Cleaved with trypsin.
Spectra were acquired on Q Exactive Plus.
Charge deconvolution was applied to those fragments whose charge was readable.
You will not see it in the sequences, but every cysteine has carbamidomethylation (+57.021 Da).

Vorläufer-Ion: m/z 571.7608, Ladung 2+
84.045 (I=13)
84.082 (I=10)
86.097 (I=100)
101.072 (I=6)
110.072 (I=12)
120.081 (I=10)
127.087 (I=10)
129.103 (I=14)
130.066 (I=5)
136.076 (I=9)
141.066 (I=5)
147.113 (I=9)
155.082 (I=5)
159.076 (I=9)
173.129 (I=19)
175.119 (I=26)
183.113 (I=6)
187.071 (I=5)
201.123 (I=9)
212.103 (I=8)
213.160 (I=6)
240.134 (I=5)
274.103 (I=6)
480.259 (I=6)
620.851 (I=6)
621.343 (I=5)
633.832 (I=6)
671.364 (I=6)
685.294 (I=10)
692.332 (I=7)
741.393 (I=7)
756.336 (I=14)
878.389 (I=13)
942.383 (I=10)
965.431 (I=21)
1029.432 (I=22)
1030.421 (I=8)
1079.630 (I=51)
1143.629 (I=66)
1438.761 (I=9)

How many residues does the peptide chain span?
10 residues long.

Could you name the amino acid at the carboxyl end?
R, arginine.

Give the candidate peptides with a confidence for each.
ISGEAM[+15.9949]EAYR, 0.99

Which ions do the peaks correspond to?
imm E-H2O at 84.045, imm L/I at 86.097, imm Y at 136.076, internal GE-CO at 159.076, a(2) at 173.129, y(1) at 175.119, b(2)-H2O at 183.113, internal GE at 187.071, b(2) at 201.123, b(3)-H2O at 240.134, internal SGE at 274.103, y(5) at 685.294, y(6)-CH4SO at 692.332, y(6) at 756.336, y(9)-CH4SO at 965.431, y(9) at 1029.432